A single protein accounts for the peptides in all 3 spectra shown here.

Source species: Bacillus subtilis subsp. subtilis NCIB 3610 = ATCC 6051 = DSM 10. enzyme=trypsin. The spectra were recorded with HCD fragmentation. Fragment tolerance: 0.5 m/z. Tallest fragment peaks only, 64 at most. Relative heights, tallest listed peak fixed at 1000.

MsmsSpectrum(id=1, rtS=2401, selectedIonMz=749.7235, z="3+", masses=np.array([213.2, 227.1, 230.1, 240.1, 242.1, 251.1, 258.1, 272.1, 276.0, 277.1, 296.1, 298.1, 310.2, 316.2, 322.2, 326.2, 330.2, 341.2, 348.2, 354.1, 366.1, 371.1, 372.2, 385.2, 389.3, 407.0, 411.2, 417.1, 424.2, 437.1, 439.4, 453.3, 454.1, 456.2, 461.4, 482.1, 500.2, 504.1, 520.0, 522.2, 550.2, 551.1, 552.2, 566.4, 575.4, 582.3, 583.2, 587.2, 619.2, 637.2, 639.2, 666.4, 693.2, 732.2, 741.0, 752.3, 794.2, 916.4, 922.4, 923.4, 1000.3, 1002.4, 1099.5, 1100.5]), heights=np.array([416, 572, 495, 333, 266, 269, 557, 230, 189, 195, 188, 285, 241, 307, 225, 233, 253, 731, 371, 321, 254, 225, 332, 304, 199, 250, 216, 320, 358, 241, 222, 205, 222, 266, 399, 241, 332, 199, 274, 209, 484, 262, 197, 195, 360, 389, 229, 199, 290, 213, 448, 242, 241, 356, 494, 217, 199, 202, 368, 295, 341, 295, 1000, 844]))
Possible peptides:
* KKDPLPDQPEPSYLSYIEK 99%
Interpreted peaks: 240.1 b2-NH3 | 276.0 y2 | 372.2 b3 | 389.3 y3 | 550.2 y9^2 | 552.2 y4 | 582.3 b5 | 639.2 y5 | 752.3 y6 | 922.4 b8 | 1002.4 y8 | 1099.5 y9 | 1100.5 y9 isotope

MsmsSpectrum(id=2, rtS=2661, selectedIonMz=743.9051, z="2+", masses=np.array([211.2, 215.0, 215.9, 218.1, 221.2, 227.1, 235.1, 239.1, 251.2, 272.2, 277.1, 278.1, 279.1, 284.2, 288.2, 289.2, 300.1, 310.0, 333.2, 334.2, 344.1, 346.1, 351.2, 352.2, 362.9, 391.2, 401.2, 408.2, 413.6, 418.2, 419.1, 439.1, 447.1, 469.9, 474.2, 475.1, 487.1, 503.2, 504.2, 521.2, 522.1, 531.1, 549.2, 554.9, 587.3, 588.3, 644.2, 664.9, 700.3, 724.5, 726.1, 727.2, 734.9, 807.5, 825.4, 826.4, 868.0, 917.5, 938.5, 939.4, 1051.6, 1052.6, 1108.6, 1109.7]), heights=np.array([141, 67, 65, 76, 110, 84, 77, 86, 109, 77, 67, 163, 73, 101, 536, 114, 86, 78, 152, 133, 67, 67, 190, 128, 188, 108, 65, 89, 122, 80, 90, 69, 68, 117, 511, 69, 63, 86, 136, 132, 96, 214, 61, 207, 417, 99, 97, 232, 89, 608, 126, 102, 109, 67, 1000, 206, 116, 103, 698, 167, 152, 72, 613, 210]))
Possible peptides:
* GTGYGLLTHIGELR 99%
Interpreted peaks: 288.2 y2 | 408.2 a5 | 418.2 b5-H2O | 469.9 y8^2 | 474.2 y4 | 475.1 y4 isotope | 521.2 a6 | 531.1 b6-H2O | 549.2 b6 | 554.9 y10^2 | 587.3 y5 | 588.3 y5 isotope | 644.2 b7-H2O | 664.9 y12^2 | 724.5 y6 | 734.9 p-H2O^2 | 807.5 y7-H2O | 825.4 y7 | 826.4 y7 isotope | 938.5 y8 | 939.4 y8 isotope | 1051.6 y9 | 1108.6 y10 | 1109.7 y10 isotope

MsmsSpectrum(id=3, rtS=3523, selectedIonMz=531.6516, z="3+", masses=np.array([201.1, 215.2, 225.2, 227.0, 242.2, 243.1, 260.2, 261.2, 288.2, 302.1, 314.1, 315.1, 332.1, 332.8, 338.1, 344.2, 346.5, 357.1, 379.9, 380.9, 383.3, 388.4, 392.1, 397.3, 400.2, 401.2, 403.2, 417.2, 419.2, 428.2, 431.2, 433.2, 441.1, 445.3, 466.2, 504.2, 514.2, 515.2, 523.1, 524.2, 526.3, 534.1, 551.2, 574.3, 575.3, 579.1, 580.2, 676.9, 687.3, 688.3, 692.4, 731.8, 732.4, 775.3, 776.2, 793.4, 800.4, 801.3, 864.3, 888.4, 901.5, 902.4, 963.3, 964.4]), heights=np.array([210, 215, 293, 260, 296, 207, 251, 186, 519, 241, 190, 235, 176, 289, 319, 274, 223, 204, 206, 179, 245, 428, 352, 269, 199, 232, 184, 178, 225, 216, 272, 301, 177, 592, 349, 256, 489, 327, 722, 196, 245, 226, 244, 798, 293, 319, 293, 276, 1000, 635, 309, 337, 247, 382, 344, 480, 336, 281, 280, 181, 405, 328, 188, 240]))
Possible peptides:
* IQSHLLTILENALK 99%
Interpreted peaks: 242.2 b2 or y2-H2O | 260.2 y2 | 344.2 y6^2 | 397.3 b7^2 | 401.2 y7^2 | 428.2 y4-NH3 | 445.3 y4 | 466.2 b4 | 574.3 y5 | 575.3 y5 isotope | 579.1 b5 | 676.9 y12^2 | 687.3 y6 | 692.4 b6 | 793.4 b7 | 800.4 y7 | 901.5 y8

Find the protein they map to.
Plipastatin synthase subunit A (ppsA, P39845).